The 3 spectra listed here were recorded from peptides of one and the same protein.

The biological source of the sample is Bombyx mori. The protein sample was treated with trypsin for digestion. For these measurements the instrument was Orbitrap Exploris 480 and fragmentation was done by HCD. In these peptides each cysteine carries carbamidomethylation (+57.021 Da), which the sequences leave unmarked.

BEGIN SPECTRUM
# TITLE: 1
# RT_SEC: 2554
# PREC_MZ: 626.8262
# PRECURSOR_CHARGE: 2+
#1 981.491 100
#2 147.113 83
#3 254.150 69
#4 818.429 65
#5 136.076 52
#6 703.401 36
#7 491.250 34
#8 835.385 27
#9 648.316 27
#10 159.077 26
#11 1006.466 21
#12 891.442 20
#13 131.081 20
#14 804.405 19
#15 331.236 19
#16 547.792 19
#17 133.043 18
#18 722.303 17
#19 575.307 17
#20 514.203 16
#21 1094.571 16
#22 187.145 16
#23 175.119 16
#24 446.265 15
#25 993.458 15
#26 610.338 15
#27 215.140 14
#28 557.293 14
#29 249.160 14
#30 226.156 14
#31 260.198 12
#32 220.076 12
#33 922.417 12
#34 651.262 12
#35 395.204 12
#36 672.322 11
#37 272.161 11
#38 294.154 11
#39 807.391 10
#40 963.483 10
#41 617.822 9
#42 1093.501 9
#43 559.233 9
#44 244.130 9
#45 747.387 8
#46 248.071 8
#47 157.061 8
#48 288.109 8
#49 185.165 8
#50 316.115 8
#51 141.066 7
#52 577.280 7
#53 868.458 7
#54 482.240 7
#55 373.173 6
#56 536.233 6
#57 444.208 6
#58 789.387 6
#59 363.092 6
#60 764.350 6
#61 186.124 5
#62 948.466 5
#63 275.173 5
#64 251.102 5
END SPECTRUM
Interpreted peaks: 147.11 (y1 +K) | 260.20 (y2 +L) | 331.24 (y3 +A) | 446.27 (y4 +D) | 575.31 (y5 +E) | 703.40 (y6 +K) | 818.43 (y7 +D) | 981.49 (y8 +Y) | 491.25 (y8(2+)) | 1094.57 (y9 +I) | 547.79 (y9(2+)) | 159.08 (b2 +GT) | 272.16 (b3 +I) | 807.39 (b7) | 922.42 (b8 +D) | 993.46 (b9 +A) | 557.29 (y5-H2O) | 963.48 (y8-H2O) | 482.24 (y8-H2O(2+)) | 141.07 (b2-H2O) | 254.15 (b3-H2O) | 789.39 (b7-H2O) | 131.08 (a2) | 617.82 (p-H2O(2+)) | 187.15 (int(TI-CO)) | 215.14 (int(TI)) | 244.13 (int(DK)) | 316.12 (int(EDA)) | 373.17 (int(DKE)) | 444.21 (int(KEDA)) | 536.23 (int(YDKE)) | 136.08 (imm(Y))
Sequence: GTIYDKEDALK [99%]

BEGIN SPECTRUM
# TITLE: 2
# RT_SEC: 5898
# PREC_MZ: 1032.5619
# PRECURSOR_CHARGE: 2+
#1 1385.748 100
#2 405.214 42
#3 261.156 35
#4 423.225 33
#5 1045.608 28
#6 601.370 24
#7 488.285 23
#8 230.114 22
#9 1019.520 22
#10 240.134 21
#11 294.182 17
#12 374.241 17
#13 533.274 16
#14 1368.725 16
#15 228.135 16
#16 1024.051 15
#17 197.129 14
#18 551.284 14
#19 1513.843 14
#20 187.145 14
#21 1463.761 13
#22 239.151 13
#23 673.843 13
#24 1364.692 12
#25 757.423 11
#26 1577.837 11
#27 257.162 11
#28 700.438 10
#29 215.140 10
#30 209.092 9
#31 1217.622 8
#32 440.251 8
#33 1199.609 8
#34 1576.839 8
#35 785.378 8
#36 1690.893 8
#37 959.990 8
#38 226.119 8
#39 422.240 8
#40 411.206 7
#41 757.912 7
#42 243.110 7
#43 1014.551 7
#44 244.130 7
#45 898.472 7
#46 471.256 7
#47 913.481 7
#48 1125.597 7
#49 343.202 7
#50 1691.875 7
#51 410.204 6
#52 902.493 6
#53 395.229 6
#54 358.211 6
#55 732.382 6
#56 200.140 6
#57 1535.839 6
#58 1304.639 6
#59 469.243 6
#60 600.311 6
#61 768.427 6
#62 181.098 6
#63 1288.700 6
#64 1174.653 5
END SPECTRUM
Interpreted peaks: 261.16 (y2 +NK) | 374.24 (y3 +L) | 488.29 (y4 +N) | 601.37 (y5 +L) | 700.44 (y6 +V) | 1045.61 (y9 +PTF) | 1174.65 (y10 +E) | 1288.70 (y11 +N) | 1385.75 (y12 +P) | 1513.84 (y13 +K) | 757.42 (y13(2+)) | 209.09 (b2 +(-17.03)-QP) | 423.23 (b4 +LT) | 551.28 (b5 +Q) | 1019.52 (b9) | 1217.62 (b11 +PT) | 1364.69 (b12 +F) | 1463.76 (b13 +V) | 732.38 (b13(2+)) | 1576.84 (b14 +L) | 1690.89 (b15 +N) | 902.49 (b16(2+) +L) | 244.13 (y2-NH3) | 471.26 (y4-NH3) | 1368.73 (y12-NH3) | 405.21 (b4-H2O) | 533.27 (b5-H2O) | 1199.61 (b11-H2O) | 600.31 (b11-H2O(2+)) | 673.84 (b12-H2O(2+)) | 181.10 (a2) | 294.18 (a3) | 395.23 (a4) | 1024.05 (p-NH3(2+)) | 187.15 (int(LT-CO)) | 197.13 (int(LT-H2O)) | 200.14 (int(LN-CO)) | 215.14 (int(LT)) | 228.14 (int(LN)) | 230.11 (int(TQ)) | 257.16 (int(QK)) | 343.20 (int(LTQ)) | 358.21 (int(TQK)) | 440.25 (int(PLTQ)) | 469.24 (int(KPNE)) | 1577.84 (b14 M+1)
Sequence: (-17.03)-QPLTQKPNEPTFVLNLNK [99%]

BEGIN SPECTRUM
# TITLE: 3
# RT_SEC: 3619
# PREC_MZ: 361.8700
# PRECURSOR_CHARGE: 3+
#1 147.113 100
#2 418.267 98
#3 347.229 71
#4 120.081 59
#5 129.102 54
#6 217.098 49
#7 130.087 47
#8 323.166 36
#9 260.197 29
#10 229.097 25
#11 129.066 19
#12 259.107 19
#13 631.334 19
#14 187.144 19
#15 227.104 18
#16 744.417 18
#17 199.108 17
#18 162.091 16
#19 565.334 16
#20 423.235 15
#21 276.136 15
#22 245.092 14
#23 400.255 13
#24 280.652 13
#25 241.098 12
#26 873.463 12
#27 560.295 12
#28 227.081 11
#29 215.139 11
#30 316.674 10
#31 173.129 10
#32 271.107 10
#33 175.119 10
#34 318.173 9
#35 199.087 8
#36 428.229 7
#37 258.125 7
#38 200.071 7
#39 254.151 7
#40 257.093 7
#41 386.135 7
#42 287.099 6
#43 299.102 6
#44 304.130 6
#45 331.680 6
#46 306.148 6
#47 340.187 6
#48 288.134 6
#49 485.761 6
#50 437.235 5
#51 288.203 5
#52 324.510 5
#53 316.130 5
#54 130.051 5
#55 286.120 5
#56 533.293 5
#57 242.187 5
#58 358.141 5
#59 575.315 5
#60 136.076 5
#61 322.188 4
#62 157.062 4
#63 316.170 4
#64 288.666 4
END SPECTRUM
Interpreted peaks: 175.12 (y1 +R) | 322.19 (y2 +F) | 423.24 (y3 +T) | 560.30 (y4 +H) | 280.65 (y4(2+)) | 631.33 (y5 +A) | 316.17 (y5(2+)) | 744.42 (y6 +L) | 873.46 (y7 +E) | 437.24 (y7(2+)) | 485.76 (y8(2+) +P) | 340.19 (b3 +LPE) | 428.23 (y7-H2O(2+)) | 120.08 (imm(F))
Sequence: LPELAHTFR [99%]

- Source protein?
  Dolichyl-diphosphooligosaccharide--protein glycosyltransferase subunit 2 (A0A8R2AKK8).

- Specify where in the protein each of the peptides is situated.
  GTIYDKEDALK (133-143), QPLTQKPNEPTFVLNLNK (319-336), LPELAHTFR (516-524).

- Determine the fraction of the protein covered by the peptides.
  38 of 624 residues, which is 6%.